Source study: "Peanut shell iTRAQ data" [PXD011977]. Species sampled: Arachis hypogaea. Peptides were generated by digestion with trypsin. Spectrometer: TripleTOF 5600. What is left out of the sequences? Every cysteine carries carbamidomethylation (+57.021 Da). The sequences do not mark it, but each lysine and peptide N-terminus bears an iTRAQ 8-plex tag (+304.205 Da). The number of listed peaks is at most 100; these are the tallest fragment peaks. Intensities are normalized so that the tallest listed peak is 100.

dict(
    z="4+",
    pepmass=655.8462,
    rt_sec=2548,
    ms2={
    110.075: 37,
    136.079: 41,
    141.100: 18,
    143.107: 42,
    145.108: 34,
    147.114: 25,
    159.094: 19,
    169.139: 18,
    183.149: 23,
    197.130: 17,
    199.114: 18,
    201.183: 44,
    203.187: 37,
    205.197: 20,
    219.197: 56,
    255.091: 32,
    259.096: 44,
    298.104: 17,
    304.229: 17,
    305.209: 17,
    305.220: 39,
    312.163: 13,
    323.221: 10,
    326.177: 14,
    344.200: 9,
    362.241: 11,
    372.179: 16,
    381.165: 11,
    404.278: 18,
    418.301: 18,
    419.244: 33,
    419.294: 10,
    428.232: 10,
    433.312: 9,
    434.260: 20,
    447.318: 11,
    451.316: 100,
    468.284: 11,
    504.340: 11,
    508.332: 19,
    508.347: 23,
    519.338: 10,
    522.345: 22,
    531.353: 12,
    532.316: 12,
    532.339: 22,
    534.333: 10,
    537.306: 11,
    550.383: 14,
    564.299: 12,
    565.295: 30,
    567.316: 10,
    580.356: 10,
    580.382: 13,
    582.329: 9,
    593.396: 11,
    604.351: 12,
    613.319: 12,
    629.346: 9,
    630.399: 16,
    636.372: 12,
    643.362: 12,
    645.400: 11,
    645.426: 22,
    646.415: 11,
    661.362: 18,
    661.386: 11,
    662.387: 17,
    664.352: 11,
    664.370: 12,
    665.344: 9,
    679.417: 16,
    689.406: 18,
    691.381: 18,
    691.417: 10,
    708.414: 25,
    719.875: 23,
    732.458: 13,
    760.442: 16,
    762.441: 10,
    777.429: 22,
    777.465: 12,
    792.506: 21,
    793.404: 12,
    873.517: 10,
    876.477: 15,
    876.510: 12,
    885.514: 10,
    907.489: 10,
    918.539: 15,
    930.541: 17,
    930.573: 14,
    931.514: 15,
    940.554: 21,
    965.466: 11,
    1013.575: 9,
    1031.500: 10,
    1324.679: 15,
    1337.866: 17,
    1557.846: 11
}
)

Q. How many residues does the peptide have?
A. 18 residues in total.

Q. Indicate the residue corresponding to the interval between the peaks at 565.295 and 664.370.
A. Subtraction gives 99.075, which matches the residue mass of valine (V) (99.068).

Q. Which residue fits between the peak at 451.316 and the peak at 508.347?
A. Observed difference: 57.031. Matching residue: glycine (G). Residue mass: 57.021.

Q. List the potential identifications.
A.
  EMVIVHPDVNFLDDIAGK 99%

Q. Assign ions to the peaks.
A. 434.260 [b(1)]; 451.316 [y(1)]; 508.347 [y(2)]; 537.306 [a(2)]; 565.295 [b(2)]; 613.319 [b(8) 2+]; 636.372 [a(3)]; 664.370 [b(3)]; 719.875 [b(10) 2+]; 876.510 [b(5)]; 907.489 [b(13) 2+]; 1013.575 [b(6)]

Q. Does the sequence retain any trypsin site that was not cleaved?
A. No.

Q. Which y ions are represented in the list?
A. y1 and y2.

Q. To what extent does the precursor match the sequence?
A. The deviation from the calculated m/z of 655.8621 is -24.2 ppm.